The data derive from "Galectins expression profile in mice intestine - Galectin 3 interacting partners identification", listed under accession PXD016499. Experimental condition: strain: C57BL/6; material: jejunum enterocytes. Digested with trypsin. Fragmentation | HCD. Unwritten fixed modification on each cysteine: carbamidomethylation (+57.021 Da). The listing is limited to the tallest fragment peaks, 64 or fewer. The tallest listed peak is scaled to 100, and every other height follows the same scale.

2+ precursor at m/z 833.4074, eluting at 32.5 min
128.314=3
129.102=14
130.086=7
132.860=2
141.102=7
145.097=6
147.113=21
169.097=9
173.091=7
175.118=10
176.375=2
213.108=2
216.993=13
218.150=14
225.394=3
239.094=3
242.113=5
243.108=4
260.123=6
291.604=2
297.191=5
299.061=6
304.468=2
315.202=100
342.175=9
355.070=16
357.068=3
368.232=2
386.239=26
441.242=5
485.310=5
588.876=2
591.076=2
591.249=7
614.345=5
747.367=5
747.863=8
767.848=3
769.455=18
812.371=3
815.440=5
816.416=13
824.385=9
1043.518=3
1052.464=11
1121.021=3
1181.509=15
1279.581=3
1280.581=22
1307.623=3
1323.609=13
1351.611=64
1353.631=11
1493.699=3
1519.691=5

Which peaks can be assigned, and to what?
y1-H2O at 129.102 | y1-NH3 at 130.086 | internal AP-CO at 141.102 | a2 at 145.097 | y1 at 147.113 | internal AP at 169.097 | b2 at 173.091 | y2 at 218.150 | b3-H2O at 242.113 | b3 at 260.123 | y3-H2O at 297.191 | y3 at 315.202 | y4 at 386.239 | y5 at 485.310 | b11++ at 591.249 | y6 at 614.345 | y14++ at 747.367 | y14++ isotope at 747.863 | b10 at 1052.464 | b11 at 1181.509 | b12 at 1280.581 | a13 at 1323.609 | b13 at 1351.611 | y14 at 1493.699 | b15 at 1519.691

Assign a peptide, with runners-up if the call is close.
TASFSESRADEVAPAK - high